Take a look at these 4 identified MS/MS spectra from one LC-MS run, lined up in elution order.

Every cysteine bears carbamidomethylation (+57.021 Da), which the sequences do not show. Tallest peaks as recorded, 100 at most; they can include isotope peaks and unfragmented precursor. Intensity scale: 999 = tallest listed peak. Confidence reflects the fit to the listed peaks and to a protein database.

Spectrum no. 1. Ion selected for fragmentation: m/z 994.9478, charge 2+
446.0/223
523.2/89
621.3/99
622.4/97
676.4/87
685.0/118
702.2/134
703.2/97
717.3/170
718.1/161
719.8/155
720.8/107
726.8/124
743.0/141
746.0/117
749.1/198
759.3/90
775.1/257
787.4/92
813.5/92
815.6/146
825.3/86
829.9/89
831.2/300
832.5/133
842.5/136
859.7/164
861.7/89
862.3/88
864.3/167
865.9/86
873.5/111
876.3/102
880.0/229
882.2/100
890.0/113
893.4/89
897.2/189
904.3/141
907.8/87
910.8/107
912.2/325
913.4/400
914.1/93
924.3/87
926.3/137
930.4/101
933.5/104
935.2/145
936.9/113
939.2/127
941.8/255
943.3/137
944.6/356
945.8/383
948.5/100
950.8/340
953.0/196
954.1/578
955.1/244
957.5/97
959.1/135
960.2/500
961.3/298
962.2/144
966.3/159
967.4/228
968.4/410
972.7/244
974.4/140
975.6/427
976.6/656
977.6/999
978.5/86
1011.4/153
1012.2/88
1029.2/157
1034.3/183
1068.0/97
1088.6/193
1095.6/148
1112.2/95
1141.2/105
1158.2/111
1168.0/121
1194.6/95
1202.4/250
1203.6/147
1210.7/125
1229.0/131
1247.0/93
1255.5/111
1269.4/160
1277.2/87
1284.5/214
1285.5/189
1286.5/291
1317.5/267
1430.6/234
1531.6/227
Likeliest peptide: ENTLTLDNQENNNQEGR - 90%
Modifications: none
Error: -1.1 ppm
Peak labels:
mz,ion
717.3,y6
831.2,y7
960.2,y8
1202.4,y10
1317.5,y11
1430.6,y12
1531.6,y13
930.4,y16^2
787.4,b7
943.3,y8-NH3
1011.4,b9-H2O
1255.5,b11-NH3
759.3,a7
961.3,y8 13C
1203.6,y10 13C

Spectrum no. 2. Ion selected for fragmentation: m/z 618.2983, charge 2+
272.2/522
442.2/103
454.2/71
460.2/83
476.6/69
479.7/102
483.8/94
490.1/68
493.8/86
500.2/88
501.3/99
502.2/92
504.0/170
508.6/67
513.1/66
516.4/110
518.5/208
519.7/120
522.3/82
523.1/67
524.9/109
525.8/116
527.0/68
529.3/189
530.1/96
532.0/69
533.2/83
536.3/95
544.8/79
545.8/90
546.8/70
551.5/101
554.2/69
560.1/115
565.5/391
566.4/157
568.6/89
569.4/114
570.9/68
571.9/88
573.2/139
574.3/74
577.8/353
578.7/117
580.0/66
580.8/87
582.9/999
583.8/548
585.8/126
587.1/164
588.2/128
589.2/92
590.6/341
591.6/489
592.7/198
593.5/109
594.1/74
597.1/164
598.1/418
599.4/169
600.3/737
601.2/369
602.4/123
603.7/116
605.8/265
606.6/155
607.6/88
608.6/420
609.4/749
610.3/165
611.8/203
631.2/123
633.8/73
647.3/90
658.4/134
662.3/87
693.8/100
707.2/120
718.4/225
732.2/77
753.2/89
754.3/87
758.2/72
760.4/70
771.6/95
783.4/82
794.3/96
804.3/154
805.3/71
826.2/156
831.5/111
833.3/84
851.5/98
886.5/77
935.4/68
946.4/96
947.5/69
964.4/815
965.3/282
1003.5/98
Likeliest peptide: ADYDLESGIPR - 99%
Modifications: none
Error: -0.8 ppm
Peak labels:
mz,ion
272.2,y2
442.2,y4
529.3,y5
658.4,y6
771.6,y7
886.5,y8
582.9,y10^2
707.2,b6
794.3,b7
964.4,b9
560.1,b5-H2O
833.3,b8-H2O
946.4,b9-H2O
609.4,prec-H2O^2
947.5,b9-H2O 13C
965.3,b9 13C

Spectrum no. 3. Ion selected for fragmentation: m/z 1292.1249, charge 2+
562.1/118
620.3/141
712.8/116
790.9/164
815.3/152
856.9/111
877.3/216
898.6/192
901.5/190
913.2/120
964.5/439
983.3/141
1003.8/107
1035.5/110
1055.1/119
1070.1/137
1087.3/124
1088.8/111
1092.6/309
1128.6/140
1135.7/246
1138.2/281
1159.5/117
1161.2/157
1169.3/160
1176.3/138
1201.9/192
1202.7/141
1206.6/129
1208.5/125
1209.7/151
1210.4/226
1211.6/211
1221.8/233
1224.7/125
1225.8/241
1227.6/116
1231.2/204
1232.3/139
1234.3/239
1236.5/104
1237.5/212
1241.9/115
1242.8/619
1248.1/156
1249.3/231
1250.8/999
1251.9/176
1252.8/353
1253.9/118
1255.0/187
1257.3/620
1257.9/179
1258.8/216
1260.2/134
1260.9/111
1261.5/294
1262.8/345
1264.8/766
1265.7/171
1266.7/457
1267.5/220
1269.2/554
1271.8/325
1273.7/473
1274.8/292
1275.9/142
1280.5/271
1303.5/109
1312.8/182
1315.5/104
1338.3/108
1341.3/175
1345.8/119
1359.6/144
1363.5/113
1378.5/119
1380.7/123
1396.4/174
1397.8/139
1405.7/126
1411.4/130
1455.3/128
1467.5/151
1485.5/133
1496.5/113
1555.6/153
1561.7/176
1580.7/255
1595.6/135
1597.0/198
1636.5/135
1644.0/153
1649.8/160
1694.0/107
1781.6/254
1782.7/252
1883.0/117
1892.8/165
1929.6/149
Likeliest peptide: VAEELIFGESEVTSGASSDLSQATR - 90%
Modifications: none
Error: +0.2 ppm
Peak labels:
mz,ion
562.1,y5
877.3,y8
964.5,y9
1035.5,y10
1092.6,y11
1280.5,y13
1595.6,y16
1781.6,y18
1242.8,y24^2
1303.5,b12
1782.7,y18 13C

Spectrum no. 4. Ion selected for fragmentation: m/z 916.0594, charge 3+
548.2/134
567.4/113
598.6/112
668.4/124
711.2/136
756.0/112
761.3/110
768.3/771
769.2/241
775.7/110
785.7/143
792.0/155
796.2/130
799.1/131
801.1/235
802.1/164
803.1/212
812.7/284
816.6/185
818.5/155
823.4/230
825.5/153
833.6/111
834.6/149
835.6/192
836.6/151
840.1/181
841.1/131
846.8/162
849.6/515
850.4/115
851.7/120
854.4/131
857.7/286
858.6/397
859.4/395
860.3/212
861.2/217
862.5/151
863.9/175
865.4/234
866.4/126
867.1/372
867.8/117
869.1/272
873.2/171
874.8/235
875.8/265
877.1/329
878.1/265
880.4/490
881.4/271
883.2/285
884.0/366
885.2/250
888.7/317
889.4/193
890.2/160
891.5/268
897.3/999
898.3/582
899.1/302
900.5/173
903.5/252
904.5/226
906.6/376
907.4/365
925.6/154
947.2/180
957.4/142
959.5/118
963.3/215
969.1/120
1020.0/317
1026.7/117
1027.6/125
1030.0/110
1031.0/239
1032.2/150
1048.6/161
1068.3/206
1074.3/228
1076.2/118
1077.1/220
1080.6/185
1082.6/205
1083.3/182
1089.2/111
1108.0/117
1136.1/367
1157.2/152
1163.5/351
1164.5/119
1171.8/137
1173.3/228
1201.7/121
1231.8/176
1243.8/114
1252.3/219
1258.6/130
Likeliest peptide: TESSAPIFNMDDIEEGIEGYEDER - 99%
Modifications: none
Error: -1.3 ppm
Peak labels:
mz,ion
548.2,y4
768.3,y6
897.3,y7
900.5,y15^2
957.4,y16^2
1031.0,y17^2
1136.1,y19^2
1171.8,y20^2
1258.6,y22^2
869.1,b16^2
925.6,b17^2
769.2,y6 13C
898.3,y7 13C

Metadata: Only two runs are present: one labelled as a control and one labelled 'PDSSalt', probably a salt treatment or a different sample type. Digestion enzyme: trypsin. Peptides were fragmented with CID. MS2 resolution: low (0.5 m/z tolerance).